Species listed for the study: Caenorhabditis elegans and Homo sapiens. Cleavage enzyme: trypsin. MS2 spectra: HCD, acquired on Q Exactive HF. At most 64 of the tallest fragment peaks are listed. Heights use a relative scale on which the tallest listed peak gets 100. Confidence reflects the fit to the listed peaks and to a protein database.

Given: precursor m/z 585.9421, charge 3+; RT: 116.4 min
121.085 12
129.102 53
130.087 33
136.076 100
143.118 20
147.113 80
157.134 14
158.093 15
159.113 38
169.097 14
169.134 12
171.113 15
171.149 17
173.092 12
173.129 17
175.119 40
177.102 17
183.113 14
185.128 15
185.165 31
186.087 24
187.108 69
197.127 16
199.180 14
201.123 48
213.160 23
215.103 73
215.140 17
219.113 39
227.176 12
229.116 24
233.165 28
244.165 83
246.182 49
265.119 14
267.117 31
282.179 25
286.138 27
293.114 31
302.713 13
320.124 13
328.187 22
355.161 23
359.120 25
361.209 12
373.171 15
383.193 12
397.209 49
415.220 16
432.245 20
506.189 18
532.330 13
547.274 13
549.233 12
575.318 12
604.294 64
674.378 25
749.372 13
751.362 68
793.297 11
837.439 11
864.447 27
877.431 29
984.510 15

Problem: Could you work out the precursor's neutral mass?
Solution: 1754.804 Da, where the mass equals 3 times (m/z − 1.00728).

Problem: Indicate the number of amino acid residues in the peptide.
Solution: Residue count: 16.

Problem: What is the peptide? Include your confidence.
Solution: YEANADEVLFGDADVK, 99%

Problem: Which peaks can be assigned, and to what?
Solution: 147.113 y1 +K, 246.182 y2 +V, 361.209 y3 +D, 432.245 y4 +A, 547.274 y5 +D, 604.294 y6 +G, 751.362 y7 +F, 864.447 y8 +L, 293.114 b2 +YE, 549.233 b5 +ANA, 793.297 b7 +DE, 129.102 y1-H2O, 130.087 y1-NH3, 415.220 y4-NH3, 265.119 a2, 286.138 int. ADV, 320.124 int. FGD, 359.120 int. GDAD, 136.076 Y immonium